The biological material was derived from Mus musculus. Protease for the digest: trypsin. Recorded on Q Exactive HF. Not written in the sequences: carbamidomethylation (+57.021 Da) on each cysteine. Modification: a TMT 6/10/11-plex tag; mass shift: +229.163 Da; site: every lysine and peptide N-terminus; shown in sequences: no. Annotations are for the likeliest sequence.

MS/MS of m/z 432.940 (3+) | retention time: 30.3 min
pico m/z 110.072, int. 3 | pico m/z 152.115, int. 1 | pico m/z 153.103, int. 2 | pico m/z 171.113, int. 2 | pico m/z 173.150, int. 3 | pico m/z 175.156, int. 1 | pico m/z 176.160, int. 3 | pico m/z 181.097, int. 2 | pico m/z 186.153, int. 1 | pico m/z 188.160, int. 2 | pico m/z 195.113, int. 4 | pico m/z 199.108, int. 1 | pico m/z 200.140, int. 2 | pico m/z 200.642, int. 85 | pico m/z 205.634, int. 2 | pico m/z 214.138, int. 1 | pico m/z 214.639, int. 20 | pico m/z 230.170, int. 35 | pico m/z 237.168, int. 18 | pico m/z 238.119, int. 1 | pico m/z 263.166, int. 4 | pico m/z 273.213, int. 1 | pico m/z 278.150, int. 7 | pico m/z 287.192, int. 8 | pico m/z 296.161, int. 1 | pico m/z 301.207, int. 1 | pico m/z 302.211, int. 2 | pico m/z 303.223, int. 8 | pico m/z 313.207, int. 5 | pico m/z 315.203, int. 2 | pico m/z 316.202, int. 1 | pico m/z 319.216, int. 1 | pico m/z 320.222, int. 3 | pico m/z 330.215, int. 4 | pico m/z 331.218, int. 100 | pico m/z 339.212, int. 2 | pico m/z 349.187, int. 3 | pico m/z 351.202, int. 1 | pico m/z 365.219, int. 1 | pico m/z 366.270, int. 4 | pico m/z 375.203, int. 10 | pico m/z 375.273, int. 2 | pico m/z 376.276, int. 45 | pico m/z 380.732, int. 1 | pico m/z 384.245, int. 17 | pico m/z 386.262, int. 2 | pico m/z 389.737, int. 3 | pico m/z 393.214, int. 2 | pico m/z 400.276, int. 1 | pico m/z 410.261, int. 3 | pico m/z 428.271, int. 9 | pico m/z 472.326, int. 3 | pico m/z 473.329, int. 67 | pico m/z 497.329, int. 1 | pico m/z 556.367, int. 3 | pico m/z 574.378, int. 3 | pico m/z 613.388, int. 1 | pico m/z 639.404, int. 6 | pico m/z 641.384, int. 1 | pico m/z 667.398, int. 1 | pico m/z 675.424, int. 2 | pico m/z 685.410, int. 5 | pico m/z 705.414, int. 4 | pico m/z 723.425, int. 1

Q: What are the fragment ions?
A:
- y1, 376.28
- y2, 473.33
- y2++, 237.17
- y3, 574.38
- y4, 675.42
- b1, 331.22
- b2, 428.27
- b5, 723.43
- y3-H2O, 556.37
- b2-H2O, 410.26
- b5-H2O, 705.41
- a1, 303.22
- a2, 400.28
- a3, 497.33
- PT-CO internal, 171.11
- PT-H2O internal, 181.10
- PP internal, 195.11
- PT internal, 199.11
- PPT-H2O internal, 278.15
- PPT internal, 296.16
- PPPT internal, 393.21
- whole tag, 230.17

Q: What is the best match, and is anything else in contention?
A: TPPPTTPK
ID confidence: strong, 90%
Could also be: -

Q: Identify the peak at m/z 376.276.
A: The peak at m/z 376.276 comes from y1, that is, the last residue (K), charge 1+.